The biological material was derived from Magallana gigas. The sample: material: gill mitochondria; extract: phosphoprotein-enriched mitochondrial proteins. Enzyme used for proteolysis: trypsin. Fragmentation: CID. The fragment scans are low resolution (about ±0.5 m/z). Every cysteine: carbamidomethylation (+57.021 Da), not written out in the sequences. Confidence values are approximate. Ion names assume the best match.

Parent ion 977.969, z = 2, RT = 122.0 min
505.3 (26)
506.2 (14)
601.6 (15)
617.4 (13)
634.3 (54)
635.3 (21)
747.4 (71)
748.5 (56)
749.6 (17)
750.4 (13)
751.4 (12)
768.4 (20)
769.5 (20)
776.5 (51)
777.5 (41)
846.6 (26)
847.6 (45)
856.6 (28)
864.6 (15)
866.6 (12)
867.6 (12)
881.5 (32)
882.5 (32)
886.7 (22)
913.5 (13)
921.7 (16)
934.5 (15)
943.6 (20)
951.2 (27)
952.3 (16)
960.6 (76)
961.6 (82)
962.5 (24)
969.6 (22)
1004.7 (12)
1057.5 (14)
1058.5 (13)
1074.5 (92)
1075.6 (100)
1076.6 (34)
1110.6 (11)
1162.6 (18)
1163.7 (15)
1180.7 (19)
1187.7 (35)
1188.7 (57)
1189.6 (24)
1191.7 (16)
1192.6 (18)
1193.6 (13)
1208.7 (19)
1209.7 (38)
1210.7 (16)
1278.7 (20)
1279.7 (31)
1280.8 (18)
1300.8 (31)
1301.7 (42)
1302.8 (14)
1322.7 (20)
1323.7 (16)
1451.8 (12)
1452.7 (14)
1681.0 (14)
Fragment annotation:
ion	m/z
y(4)+	505.3
y(5)+ +E	634.3
y(6)+ +L	747.4
y(7)+ +V	846.6
y(8)+ +N	960.6
y(9)+ +N	1074.5
y(10)+ +I	1187.7
y(11)+ +L	1300.8
y(15)++	921.7
b(6)+	768.4
b(7)+ +I	881.5
b(10)+ +NNV	1208.7
y(5)-NH3+	617.4
y(8)-NH3+	943.6
y(9)-NH3+	1057.5
b(10)-NH3+	1191.7
a(10)+	1180.7
y(5)+ isotope	635.3
Proposed peptides:
- LMCSYLINNVLENDTR | confident, 99%
Mods: only the fixed ones | Formula: C82H135N23O28S2 | Calculated mass: 1953.9288 Da | Intensity explained: 34% | Backbone bonds with an ion: 9 of 15 | Observed mass: 1953.923 Da | Stretches of unproven order: M2-Y5, N13-R16